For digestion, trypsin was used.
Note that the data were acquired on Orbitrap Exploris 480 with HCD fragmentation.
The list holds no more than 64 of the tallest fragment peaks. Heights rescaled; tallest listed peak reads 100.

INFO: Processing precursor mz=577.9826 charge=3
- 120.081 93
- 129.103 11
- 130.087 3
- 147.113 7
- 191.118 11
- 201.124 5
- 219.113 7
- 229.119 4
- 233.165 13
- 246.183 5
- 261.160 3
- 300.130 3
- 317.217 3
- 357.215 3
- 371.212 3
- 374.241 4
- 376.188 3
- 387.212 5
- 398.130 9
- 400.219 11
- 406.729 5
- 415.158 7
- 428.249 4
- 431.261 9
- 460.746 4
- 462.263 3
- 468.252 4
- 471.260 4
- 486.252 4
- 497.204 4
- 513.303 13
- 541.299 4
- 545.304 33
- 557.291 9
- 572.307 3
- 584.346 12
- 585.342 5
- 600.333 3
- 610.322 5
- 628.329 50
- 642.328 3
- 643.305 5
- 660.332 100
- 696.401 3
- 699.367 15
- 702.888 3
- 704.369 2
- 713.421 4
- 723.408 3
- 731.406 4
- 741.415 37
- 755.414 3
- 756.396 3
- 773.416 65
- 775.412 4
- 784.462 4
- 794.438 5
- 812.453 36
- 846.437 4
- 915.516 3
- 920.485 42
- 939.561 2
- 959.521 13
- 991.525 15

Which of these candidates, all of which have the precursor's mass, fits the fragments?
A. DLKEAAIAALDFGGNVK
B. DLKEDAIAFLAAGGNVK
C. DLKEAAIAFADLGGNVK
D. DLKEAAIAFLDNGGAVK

D, sequence DLKEAAIAFLDNGGAVK.

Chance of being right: 99%
Peak assignments: imm F = 120.081 | y1-H2O = 129.103 | y1-NH3 = 130.087 | y1 = 147.113 | internal-AF-CO = 191.118 | a2 = 201.124 | internal-AF = 219.113 | b2 = 229.119 | internal-FL-CO = 233.165 | y2 = 246.183 | internal-FL = 261.160 | internal-NGGA = 300.130 | y3 = 317.217 | b3 = 357.215 | b7++ = 371.212 | y4 = 374.241 | internal-FLD = 376.188 | y8++ = 387.212 | internal-KEAA = 400.219 | b8++ = 406.729 | y5 = 431.261 | y9++ = 460.746 | b4-H2O = 468.252 | b9-H2O++ = 471.260 | b4 = 486.252 | y6 = 545.304 | b5 = 557.291 | precursor-NH3+++ = 572.307 | a6 = 600.333 | b6-H2O = 610.322 | b6 = 628.329 | y7-H2O = 642.328 | y7-NH3 = 643.305 | y7 = 660.332 | b14-H2O++ = 699.367 | a7 = 713.421 | b7-H2O = 723.408 | b7 = 741.415 | y8-H2O = 755.414 | y8-NH3 = 756.396 | y8 = 773.416 | a8 = 784.462 | b8-H2O = 794.438 | b8 = 812.453 | y9 = 920.485 | b9 = 959.521 | y10 = 991.525